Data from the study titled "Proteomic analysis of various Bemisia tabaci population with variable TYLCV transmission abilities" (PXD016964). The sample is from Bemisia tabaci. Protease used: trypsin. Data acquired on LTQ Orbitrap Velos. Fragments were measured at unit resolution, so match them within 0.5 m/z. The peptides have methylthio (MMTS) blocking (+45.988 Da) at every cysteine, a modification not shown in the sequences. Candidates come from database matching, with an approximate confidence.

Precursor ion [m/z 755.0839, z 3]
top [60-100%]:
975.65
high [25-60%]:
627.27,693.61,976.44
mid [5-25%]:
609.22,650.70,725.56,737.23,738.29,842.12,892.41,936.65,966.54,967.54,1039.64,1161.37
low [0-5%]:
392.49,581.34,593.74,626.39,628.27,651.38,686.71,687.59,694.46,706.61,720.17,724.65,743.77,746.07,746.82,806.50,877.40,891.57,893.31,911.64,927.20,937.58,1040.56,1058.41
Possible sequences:
- GKKPAVAPKPKPGDKEQDTGSK 90%
Molecular formula: C98H167N29O32; Precursor mass error: -1.5 ppm; Explained intensity: 50%; Bonds covered: 9 of 21; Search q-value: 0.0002
Explained peaks: 693.61 = y20^3 or y13^2; 842.12 = y16^2; 877.40 = b9; 891.57 = y17^2; 892.41 = y8; 893.31 = y8 M+1; 927.20 = y18^2; 936.65 = b18^2; 966.54 = y19-H2O^2; 975.65 = y19^2; 1039.64 = y20^2; 1161.37 = y11